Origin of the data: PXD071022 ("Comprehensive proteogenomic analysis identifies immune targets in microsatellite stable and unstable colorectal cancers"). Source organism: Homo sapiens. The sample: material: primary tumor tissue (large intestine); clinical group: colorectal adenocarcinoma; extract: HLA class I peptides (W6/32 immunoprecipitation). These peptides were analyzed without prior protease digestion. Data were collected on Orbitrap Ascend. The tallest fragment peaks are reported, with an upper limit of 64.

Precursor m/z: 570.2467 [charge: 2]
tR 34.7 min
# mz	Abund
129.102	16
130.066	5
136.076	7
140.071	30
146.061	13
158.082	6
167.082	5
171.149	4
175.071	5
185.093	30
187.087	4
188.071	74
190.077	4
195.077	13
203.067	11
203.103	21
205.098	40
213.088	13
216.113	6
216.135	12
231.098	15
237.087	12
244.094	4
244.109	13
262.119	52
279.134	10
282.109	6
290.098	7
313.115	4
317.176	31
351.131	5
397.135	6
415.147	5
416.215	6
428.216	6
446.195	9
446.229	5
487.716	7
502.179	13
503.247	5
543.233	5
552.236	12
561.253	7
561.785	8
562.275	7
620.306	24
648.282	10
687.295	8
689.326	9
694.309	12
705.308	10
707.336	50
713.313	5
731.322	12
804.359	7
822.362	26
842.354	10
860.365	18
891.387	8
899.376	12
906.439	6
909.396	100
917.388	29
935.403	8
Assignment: ETSDSKTEGW (confidence 0.99)
Modifications: none
Error: +0.9 ppm
Cleavages seen: 7 of 9
Protein match: Splicing factor 45 (RBM17, Q96I25)
Residues: 10-19
Measured neutral mass: 1138.479 Da
Order taken from the database: E1-T2, T7-E8
Peak assignments: y1 at 205.098, y2 at 262.119, y5 at 620.306, y6 at 707.336, y7 at 822.362, y8 at 909.396, b2 at 231.098, b6 at 648.282, b9 at 935.403, y1-H2O at 187.087, y2-H2O at 244.109, y6-H2O at 689.326, y7-H2O at 804.359, y8-H2O at 891.387, y8-H2O++ at 446.195, b2-H2O at 213.088, b4-H2O at 415.147, b5-H2O at 502.179, b7-H2O at 731.322, b8-H2O at 860.365, b9-H2O at 917.388, a2 at 203.103, internal SD-CO at 175.071, internal SD at 203.067, internal SK at 216.135, internal SDS at 290.098, internal KTEG at 416.215